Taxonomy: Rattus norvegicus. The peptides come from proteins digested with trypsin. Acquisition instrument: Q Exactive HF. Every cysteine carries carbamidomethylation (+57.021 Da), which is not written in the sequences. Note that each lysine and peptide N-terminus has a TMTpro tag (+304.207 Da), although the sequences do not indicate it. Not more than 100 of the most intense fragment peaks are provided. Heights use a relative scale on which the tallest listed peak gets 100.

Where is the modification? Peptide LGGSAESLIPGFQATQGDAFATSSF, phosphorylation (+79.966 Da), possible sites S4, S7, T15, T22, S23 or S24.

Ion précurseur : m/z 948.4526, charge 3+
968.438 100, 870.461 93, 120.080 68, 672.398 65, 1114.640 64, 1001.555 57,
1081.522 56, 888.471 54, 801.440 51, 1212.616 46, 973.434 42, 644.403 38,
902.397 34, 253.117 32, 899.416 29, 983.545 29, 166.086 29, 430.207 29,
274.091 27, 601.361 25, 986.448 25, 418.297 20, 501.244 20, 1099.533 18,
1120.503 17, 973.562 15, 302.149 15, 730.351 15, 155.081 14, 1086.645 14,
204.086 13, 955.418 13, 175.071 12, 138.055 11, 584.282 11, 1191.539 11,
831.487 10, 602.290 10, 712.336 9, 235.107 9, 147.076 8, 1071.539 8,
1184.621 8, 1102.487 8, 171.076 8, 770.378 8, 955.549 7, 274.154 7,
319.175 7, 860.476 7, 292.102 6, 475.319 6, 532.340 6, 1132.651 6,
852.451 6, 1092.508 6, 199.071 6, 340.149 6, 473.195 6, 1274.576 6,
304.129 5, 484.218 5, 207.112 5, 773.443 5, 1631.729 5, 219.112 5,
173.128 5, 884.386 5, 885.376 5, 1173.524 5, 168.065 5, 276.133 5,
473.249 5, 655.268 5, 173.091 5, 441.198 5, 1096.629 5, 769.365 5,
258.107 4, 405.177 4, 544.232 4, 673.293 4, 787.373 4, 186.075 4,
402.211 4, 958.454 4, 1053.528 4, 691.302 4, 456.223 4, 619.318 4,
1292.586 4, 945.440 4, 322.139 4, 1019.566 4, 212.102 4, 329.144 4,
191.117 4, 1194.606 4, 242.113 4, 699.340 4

Site = S4; peptide = LGGS(+79.97)AESLIPGFQATQGDAFATSSF. What is seen for b4 at 699.340, b5 at 770.378 and b6 at 899.416 fits S4 and does not fit S7. b6 at 899.416, b7 at 986.448 and b9 at 1212.616 can be explained by S4 but not by T15. The signal assigned to b6 at 899.416, b7 at 986.448 and b9 at 1212.616 is compatible with S4 and not with T22.

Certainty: 99%
Peaks accounted for: y1 (166.086), y2 (253.117), y3 (340.149), y4 (441.198), y16 (1631.729), b1 (418.297), b2 (475.319), b3 (532.340), b4 (699.340), b5 (770.378), b6 (899.416), b7 (986.448), b8 (1099.533), b9 (1212.616), y2-H2O (235.107), y3-H2O (322.139), b4-H3PO4 (601.361), b5-H3PO4 (672.398), b6-H3PO4 (801.440), b7-H3PO4 (888.471), b7-H2O (968.438), b8-H3PO4 (1001.555), b8-H2O (1081.522), b9-H3PO4 (1114.640), b9-H2O (1194.606), a7 (958.454), a8 (1071.539), a9 (1184.621), SS-CO internal (147.076), PG internal (155.081), AT internal (173.091), SS internal (175.071), AF-CO internal (191.117), AF internal (219.112), FQ internal (276.133), PGF internal (302.149), DAFA internal (405.177), PGFQ internal (430.207), PGFQA internal (501.244), PGFQAT internal (602.290), imm F (120.080)